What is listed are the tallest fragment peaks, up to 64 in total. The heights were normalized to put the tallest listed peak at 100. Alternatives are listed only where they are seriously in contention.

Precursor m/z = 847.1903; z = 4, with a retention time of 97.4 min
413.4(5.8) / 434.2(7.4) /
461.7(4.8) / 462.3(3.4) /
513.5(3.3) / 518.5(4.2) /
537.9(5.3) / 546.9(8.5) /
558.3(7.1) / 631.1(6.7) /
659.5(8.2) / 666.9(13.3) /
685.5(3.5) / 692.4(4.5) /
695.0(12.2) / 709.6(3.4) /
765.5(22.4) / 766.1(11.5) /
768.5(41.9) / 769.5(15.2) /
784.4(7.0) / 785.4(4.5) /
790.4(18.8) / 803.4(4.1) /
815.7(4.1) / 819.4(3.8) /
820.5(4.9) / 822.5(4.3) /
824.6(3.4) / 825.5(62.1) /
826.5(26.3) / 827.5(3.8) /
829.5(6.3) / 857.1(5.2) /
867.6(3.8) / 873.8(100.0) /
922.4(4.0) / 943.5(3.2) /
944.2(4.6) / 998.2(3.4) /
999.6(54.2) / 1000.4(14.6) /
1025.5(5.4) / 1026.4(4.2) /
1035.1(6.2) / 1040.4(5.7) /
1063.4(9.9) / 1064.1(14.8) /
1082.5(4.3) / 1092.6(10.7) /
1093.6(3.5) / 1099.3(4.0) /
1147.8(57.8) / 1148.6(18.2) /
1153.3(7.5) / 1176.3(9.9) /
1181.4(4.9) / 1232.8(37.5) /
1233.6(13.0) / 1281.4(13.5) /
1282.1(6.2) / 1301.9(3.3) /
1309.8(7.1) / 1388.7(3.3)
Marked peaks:
y8	784.4
y16^2	857.1
y19^2	999.6
y19^3	666.9
y20^2	1035.1
y21^2	1063.4
y22^2	1099.3
y23^2	1147.8
y23^3	765.5
y24^2	1176.3
y25^2	1232.8
y26^2	1281.4
y27^2	1309.8
y27^3	873.8
b4	558.3
b6	768.5
b7	825.5
b8	922.4
b10	1092.6
b10^2	546.9
b13^2	659.5
b14	1388.7
b14^2	695.0
b25^2	1301.9
b6 13C	769.5
y8 13C	785.4
b7 13C	826.5
b10 13C	1093.6
Assignment: [TMT6plex]-GLTGPIGPP[Oxidation]GPAGAP[Oxidation]GDK[TMT6plex]GEAGP[Oxidation]SGPP[Oxidation]GP[Oxidation]TGAR (20%); or [TMT6plex]-GLTGPIGPP[Oxidation]GPAGAP[Oxidation]GDK[TMT6plex]GEAGP[Oxidation]SGP[Oxidation]P[Oxidation]GPTGAR (15%); or something unlisted (65%)
Precursor neutral mass: 3384.732 Da

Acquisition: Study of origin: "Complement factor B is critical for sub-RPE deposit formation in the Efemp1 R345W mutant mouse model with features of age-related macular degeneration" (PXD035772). Origin (species): Mus musculus. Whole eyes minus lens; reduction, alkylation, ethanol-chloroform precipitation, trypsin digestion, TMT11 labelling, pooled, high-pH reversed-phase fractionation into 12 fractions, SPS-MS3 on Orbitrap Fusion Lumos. The protein sample was treated with trypsin for digestion. How were the spectra acquired? On Orbitrap Fusion Lumos, using CID. Fragment masses are of low resolution, good to about 0.5 m/z.